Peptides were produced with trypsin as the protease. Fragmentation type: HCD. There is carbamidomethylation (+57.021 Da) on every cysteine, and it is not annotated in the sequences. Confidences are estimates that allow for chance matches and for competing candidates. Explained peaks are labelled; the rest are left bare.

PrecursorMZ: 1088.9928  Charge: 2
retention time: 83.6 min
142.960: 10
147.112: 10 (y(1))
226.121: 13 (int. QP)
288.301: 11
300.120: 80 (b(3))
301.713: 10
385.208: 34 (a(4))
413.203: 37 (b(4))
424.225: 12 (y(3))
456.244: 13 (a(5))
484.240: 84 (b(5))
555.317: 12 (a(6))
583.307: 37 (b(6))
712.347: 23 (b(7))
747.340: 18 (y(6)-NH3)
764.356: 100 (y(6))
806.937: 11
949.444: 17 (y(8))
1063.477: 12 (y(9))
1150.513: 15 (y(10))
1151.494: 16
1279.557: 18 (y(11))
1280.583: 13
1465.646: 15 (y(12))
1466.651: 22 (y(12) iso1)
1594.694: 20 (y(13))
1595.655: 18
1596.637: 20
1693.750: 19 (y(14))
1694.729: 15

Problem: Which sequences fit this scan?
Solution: PSDIAVEWESNGQPENNYK
Probability: 99%

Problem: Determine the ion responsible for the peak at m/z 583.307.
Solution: The signal at m/z 583.307 is annotated b(6): the first 6 residues (PSDIAV), charge 1+.

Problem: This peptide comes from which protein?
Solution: Immunoglobulin gamma-1 heavy chain (P0DOX5), residues 376 to 394; the same sequence is also encoded elsewhere (other genes: 2).